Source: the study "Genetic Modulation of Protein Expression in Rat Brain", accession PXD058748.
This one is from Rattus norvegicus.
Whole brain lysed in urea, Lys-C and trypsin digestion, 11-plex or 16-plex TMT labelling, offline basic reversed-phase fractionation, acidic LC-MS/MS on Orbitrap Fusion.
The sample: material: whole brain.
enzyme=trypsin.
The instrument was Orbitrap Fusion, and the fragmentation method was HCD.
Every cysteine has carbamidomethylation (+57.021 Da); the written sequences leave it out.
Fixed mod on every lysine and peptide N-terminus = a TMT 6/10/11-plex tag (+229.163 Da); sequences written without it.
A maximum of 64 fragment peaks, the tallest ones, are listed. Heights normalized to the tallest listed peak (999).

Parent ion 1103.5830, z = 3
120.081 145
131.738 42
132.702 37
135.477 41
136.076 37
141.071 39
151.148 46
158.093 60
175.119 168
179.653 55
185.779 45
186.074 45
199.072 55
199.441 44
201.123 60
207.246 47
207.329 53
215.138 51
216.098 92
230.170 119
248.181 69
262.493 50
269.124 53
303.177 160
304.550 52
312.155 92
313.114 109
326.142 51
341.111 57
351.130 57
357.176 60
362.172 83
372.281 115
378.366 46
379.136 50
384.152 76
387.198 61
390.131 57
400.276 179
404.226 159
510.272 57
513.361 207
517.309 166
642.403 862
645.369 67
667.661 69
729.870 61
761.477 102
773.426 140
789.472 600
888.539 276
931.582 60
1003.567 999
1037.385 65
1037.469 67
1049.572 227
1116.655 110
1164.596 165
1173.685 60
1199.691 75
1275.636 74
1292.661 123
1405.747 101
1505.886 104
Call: GLLEFVDITATNNTNAIQDYLQQLTGAR
How sure: high
Precursor mass error: +0.6 ppm | Backbone bonds with an ion: 17 of 27 | Observed mass: 3307.727 Da
Peak identities:
120.081  F immonium
136.076  Y immonium
158.093  y1-NH3
175.119  y1
215.138  internal IT
216.098  internal TN
230.170  tag ion
303.177  y3
357.176  internal IQD
362.172  internal FVD
372.281  a2
387.198  y4-NH3
400.276  b2
404.226  y4
513.361  b3
517.309  y5
642.403  b4
645.369  y6
761.477  a5
773.426  y7
789.472  b5
888.539  b6
1003.567  b7
1049.572  y9
1116.655  b8
1164.596  y10
1199.691  b9-H2O
1275.636  y11-NH3
1292.661  y11
1405.747  y12